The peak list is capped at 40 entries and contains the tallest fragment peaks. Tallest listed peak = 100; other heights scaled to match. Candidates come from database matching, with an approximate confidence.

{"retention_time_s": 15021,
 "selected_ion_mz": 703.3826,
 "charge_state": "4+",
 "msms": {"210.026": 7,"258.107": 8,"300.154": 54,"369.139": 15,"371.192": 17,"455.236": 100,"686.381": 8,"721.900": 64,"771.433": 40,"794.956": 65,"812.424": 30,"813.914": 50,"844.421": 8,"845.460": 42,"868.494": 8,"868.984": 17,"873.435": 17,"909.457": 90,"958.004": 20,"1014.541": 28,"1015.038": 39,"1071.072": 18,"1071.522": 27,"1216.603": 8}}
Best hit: AVEAADLIINIGHDVIEKPPFFM(ox)VR
Reliability: 0.90
Molecular formula: C129H204N32O36S
Monoisotopic mass: 2809.4837 Da
Cleavages seen: 8 of 24
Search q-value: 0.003
Species: Pseudomonas putida
Measured neutral mass: 2809.501 Da
Residues the ladder does not order: A1-E3, A5-L7, N10-I11, G12-K18, P20-R25
Matched peaks: 258.107 int(AAD), 300.154 b3, 371.192 b4, 455.236 y7^2, 812.424 y6, 844.421 y14^2, 845.460 y7-CH4SO, 909.457 y7, 958.004 y16^2, 1014.541 y17^2, 1015.038 y17^2 M+1, 1071.072 y18^2

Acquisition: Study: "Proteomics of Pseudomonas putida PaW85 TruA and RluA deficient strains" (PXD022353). The sample is from Pseudomonas putida KT2440. Conditions of this sample: strain: PaW85 (KT2440 isogenic); material: whole cells; genotype: truA deletion; medium: M9 glucose + casamino acids; time: mid-log phase. Protease: trypsin. MS/MS acquired on LTQ Orbitrap XL.